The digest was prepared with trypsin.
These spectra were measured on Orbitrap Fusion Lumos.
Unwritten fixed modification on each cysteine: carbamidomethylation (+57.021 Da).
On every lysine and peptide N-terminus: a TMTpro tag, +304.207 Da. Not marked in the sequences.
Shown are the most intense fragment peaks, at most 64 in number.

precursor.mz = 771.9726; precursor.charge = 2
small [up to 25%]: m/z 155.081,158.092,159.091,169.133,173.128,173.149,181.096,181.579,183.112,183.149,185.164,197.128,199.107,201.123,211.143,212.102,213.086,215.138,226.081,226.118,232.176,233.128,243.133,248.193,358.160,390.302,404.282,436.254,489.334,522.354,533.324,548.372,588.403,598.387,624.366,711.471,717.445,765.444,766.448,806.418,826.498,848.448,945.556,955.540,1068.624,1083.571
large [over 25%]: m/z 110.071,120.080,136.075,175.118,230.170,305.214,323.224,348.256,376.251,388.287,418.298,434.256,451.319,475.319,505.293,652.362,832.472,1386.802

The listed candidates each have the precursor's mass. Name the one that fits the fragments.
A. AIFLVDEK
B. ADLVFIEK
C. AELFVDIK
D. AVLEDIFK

Option D: AVLEDIFK. Totals of matched b and y ions: 3 for A, 2 for B, 4 for C and 12 for D.

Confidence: 99%
Fragment annotation:
immonium F 120.080
whole tag 305.214
a1 348.256
LED internal 358.160
b1 376.251
y1 451.319
b2 475.319
b3 588.403
y2 598.387
y3 711.471
b4 717.445
y4 826.498
b5 832.472
b6 945.556
y5 955.540
y6 1068.624